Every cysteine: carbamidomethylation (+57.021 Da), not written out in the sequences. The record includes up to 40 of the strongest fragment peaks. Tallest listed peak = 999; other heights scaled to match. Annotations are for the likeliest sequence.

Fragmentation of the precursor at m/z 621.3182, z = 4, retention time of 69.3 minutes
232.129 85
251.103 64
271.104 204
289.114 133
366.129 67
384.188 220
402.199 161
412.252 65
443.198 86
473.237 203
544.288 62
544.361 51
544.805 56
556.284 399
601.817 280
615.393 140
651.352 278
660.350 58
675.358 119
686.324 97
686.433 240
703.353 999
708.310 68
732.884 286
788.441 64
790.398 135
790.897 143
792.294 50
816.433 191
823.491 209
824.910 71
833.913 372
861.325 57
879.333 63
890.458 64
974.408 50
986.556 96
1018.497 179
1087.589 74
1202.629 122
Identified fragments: 544.361: y5, 615.393: y6, 686.433: y7, 823.491: y8, 412.252: y8^2, 986.556: y9, 1202.629: y11, 601.817: y11^2, 651.352: y12^2, 732.884: y13^2, 790.398: y14^2, 833.913: y15^2, 890.458: y16^2, 443.198: b3, 556.284: b4, 703.353: b5, 816.433: b6, 1018.497: b8, 824.910: y15-H2O^2, 686.324: b5-NH3, 675.358: a5, 788.441: a6, 366.129: SDY internal, 790.897: y14^2 isotope
Sequences that fit: {"[+43.0058]-NRELFISDYVDTYHAAALRGK": 0.99}
Precursor error: +1.5 ppm; Share of listed intensity explained: 75%; Bonds covered: 13 of 20; Protein's organism: Homo sapiens; Order not shown by the fragments: N1-E3, D11-T12, A17-K21

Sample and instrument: The biological material was derived from Homo sapiens. Sample details: strain: U2OS; extract: His10-SUMO-2 conjugate purification (denaturing). The digest was prepared with trypsin. Ion dissociation was performed by HCD.